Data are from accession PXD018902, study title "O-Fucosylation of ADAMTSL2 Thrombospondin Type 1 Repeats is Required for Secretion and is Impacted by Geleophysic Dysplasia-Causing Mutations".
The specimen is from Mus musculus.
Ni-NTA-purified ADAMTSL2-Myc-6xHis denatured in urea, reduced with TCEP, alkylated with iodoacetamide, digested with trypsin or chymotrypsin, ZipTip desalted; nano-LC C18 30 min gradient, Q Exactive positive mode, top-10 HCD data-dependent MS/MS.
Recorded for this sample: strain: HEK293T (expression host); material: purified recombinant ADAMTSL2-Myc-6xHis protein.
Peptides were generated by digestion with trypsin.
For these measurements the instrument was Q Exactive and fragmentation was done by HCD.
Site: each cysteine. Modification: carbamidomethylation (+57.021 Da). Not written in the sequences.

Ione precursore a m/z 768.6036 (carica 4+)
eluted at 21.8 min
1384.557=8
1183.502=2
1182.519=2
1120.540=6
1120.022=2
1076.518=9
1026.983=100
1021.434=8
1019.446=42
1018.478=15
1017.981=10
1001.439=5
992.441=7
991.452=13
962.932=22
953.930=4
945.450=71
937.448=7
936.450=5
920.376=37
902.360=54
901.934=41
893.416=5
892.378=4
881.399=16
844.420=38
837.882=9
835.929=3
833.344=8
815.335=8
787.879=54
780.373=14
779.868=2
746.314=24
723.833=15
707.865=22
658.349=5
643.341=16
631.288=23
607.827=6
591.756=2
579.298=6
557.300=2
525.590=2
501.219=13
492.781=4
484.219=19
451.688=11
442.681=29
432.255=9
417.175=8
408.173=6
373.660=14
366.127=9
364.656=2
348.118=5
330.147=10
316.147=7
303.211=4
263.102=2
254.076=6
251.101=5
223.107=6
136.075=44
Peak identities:
| m/z | ion |
|---|---|
| 303.211 | y2+ +RK |
| 432.255 | y3+ +E |
| 658.349 | y5+ +PE |
| 492.781 | y8++ +AVR |
| 557.300 | y9++ +E |
| 607.827 | y10++ +T |
| 643.341 | y11++ +A |
| 707.865 | y12++ +E |
| 787.879 | y13++ +C |
| 525.590 | y13+++ |
| 844.420 | y14++ +L |
| 901.934 | y15++ +D |
| 945.450 | y16++ +S |
| 1026.983 | y17++ +Y |
| 1076.518 | y18++ +V |
| 1120.022 | y19++ +S |
| 330.147 | b3+ +M(ox)LS(-h2o) |
| 484.219 | b5+ +PG |
| 631.288 | b6+ +F |
| 746.314 | b7+ +D |
| 833.344 | b8+ +S |
| 920.376 | b9+ +S |
| 1019.446 | b10+ +V |
| 1182.519 | b11+ +Y |
| 1384.557 | b13+ +SD |
| 893.416 | y15-NH3++ |
| 936.450 | y16-H2O++ |
| 1017.981 | y17-H2O++ |
| 815.335 | b8-H2O+ |
| 902.360 | b9-H2O+ |
| 1001.439 | b10-H2O+ |
| 892.378 | a9+ |
| 991.452 | a10+ |
| 223.107 | int(YS-CO) |
| 251.101 | int(YS) |
| 263.102 | int(FD) |
| 316.147 | int(SDL) |
| 348.118 | int(YSD-H2O) |
| 366.127 | int(YSD) |
| 417.175 | int(PGFD) |
| 136.075 | imm Y |
| 1018.478 | y17-H2O++ M+1 |
Likeliest peptide: M(ox)LS(-h2o)PGFDSSVYSDLCEATEAVRPEERK, probability 85%; or something else, probability 15%
Modifications: oxidation on M1 and dehydration on S3; Elemental formula: C130H203N35O47S2; Error: -5.2 ppm; Bonds covered: 19 of 26; Protein match: ADAMTS-like protein 2 (Adamtsl2, Q7TSK7); Observed mass: 3070.385 Da; Residues whose order the peaks leave open: M1-S3, P4-G5, A20-R22, P23-E24, R26-K27